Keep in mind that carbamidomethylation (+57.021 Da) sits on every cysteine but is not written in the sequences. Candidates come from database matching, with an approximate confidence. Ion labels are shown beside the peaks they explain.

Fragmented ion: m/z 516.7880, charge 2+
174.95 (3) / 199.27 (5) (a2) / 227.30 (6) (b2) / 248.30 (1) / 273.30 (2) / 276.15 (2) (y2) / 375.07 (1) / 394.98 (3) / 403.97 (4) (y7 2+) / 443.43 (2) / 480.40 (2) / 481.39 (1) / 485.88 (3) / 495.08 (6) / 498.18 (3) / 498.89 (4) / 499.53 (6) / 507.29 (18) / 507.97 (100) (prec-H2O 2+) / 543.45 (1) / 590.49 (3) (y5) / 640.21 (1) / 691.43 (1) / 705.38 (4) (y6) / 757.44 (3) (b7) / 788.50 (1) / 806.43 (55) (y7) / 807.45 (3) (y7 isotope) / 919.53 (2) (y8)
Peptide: ILTDSQVTR, 0.99
Calculated mass: 1031.5611 Da; Intensity explained: 75%; Protein: GMC oxidoreductase (M408DRAFT_23834, A0A0C3B8J7); Termini: one end was not made by the enzyme

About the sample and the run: Species of origin: Serendipita vermifera MAFF 305830. Sample conditions: method: 2D LC-MS/MS, LTQ Orbitrap. Cleaved with trypsin. Fragments were measured at unit resolution, so match them within 0.5 m/z.